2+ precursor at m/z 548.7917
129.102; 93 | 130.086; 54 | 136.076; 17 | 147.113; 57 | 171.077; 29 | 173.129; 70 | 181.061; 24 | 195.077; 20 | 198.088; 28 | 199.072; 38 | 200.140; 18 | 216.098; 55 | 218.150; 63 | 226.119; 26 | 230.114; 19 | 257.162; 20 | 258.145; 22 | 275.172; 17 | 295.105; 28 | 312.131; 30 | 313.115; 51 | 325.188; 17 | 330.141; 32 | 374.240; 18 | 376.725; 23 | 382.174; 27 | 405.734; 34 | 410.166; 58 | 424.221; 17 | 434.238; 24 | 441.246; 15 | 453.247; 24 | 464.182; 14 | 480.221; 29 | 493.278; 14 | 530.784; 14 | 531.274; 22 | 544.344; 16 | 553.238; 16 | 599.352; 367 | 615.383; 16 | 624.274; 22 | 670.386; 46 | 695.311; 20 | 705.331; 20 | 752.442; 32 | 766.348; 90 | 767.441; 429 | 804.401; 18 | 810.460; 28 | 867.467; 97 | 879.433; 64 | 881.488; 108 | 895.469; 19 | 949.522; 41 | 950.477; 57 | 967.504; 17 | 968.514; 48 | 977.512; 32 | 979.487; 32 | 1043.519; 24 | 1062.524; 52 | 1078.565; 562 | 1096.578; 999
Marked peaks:
y1: 147.11
y2: 218.15
y6: 544.34
y7: 615.38
y8: 752.44
y8++: 376.73
y9: 867.47
y9++: 434.24
b2: 230.11
b5: 553.24
b6: 624.27
b7: 695.31
b8: 766.35
b9: 879.43
b10: 950.48
y1-H2O: 129.10
y1-NH3: 130.09
y2-H2O: 200.14
y10-H2O: 977.51
precursor: 1096.58
Candidate: TQDHAAAAIAK, probability 0.99
Modified residues: none
Calculated monoisotopic mass: 1095.5673 Da
Share of listed intensity explained: 41%
Protein: Adenosylhomocysteinase (AHCY, P23526)
Location: 84-94
Organism: Homo sapiens
Observed mass: 1095.569 Da
Stretches of unproven order: T1-Q2
Another precursor seems to contribute: QSNPAPQVQK, charge 2, m/z 548.79; its peaks: b2 216.10, y2 275.17, b3 330.14, y3 374.24, y5 599.35, y6 670.39, y7 767.44, y8 881.49, y9 968.51

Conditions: Organism of origin: Homo sapiens. The sample: material: primary tumor tissue (colon); clinical group: colorectal adenocarcinoma; extract: HLA class I peptides (W6/32 immunoprecipitation). No protease step here; the peptides were measured undigested. Spectra from Orbitrap Ascend.